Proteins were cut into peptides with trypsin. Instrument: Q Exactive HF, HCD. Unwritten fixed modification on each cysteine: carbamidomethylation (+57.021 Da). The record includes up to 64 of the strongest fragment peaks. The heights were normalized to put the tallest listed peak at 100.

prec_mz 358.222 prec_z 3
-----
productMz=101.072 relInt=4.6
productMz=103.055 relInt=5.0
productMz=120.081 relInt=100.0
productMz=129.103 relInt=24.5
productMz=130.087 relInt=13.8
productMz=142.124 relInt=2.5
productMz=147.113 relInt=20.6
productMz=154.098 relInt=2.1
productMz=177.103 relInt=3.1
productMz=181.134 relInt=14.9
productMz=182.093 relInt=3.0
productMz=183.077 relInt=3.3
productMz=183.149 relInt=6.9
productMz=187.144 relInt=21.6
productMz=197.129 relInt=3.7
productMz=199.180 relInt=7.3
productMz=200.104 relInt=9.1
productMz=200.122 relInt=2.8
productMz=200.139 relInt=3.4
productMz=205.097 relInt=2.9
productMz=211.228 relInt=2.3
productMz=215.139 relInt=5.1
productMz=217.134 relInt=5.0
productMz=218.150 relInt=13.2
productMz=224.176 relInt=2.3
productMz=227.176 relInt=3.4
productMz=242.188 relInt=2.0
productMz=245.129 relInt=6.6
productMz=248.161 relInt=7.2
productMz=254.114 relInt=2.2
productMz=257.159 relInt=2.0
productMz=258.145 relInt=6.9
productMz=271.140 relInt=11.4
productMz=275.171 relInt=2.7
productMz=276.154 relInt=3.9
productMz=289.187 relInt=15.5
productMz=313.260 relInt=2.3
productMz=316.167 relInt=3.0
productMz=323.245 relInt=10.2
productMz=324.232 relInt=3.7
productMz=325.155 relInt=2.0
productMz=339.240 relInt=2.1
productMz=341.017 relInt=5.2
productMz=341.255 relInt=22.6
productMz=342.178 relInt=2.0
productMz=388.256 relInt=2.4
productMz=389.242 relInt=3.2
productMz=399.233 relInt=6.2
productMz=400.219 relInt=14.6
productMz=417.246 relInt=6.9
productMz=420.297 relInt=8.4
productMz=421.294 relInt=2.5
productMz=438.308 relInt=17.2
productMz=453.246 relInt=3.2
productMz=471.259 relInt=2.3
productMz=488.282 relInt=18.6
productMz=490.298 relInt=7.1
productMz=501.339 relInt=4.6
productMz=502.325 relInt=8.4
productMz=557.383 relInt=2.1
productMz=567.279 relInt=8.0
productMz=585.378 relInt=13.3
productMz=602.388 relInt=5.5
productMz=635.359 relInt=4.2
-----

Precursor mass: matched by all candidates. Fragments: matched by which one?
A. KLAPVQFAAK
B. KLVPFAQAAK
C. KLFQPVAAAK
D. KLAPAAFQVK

Choice B, KLVPFAQAAK. For the b and y ions, the match counts are 4 for A, 9 for B, 4 for C and 2 for D.

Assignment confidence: high
Peak identities:
147.113: y1
218.150: y2
289.187: y3
417.246: y4
488.282: y5
242.188: b2
341.255: b3
438.308: b4
585.378: b5
129.103: y1-H2O
130.087: y1-NH3
200.139: y2-H2O
399.233: y4-H2O
400.219: y4-NH3
471.259: y5-NH3
224.176: b2-H2O
323.245: b3-H2O
324.232: b3-NH3
420.297: b4-H2O
313.260: a3
557.383: a5
197.129: int(VP)
200.104: int(AQ)
217.134: int(PF-CO)
245.129: int(PF)
271.140: int(AQA)
316.167: int(PFA)
342.178: int(AQAA)
101.072: imm(Q)
120.081: imm(F)